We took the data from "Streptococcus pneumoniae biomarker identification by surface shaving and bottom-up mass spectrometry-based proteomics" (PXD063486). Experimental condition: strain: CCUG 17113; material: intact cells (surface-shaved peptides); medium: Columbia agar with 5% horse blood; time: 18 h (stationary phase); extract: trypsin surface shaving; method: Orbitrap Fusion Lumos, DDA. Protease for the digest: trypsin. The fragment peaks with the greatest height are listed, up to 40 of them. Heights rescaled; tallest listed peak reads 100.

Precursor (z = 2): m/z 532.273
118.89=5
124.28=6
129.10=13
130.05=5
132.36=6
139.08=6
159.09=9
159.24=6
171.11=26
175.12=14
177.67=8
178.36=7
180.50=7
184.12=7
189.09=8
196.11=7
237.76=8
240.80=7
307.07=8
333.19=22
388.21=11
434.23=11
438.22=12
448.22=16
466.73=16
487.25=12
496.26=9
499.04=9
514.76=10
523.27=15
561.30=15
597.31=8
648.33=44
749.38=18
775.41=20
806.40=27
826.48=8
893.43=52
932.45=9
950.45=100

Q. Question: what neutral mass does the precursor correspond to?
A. The calculation (m/z − 1.00728) × 2 returns 1062.531 Da.

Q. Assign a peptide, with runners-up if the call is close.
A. IGSGTSLDSAR (confidence 0.99)

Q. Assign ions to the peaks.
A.
m/z 950.45: y10
m/z 893.43: y9
m/z 648.33: y6
m/z 806.40: y8
m/z 171.11: b2
m/z 333.19: y3
m/z 749.38: y7
m/z 466.73: y10-H2O++
m/z 448.22: y4
m/z 523.27: precursor-H2O++
m/z 561.30: y5
m/z 175.12: y1
m/z 438.22: y9-H2O++
m/z 932.45: y10-H2O
m/z 189.09: int. TS

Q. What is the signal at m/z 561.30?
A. m/z 561.30 is due to y5, that is, the last 5 residues (LDSAR), charge 1+.